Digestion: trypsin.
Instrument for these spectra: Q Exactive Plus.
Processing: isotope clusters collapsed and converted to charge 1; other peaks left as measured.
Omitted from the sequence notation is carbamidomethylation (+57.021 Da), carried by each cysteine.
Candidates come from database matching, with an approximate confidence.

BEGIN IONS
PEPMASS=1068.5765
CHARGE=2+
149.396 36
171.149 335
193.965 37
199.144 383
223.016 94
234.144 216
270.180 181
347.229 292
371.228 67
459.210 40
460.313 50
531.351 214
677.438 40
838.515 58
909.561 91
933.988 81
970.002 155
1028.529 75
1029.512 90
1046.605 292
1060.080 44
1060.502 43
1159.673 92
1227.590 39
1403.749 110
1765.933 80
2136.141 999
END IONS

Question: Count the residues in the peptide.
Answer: 21 residues long.

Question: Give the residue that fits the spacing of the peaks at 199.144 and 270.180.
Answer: Spacing 71.036 -> alanine (A), residue mass 71.037.

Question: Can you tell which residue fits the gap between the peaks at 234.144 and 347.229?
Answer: The residue matching the gap of 113.085 is leucine or isoleucine (L/I), residue mass 113.084.

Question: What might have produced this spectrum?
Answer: VVATGGTFDEIHAGHIALLSK [99%]

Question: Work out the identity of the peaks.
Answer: 2136.141 precursor+, 199.144 b2+, 171.149 a2+, 347.229 y3+, 1046.605 y10+, 234.144 y2+, 531.351 y5+, 270.180 b3+, 1403.749 y13+, 1159.673 y11+, 909.561 y9+, 933.988 y18++, 1765.933 y17+, 371.228 b4+, 838.515 y8+, 460.313 y4+, 1060.080 precursor-NH3++, 1227.590 b12+

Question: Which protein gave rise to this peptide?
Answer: Phosphopantetheine adenylyltransferase (coaD, A0A060HFR0), residues 6 to 26.

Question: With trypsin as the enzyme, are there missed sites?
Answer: The peptide contains none.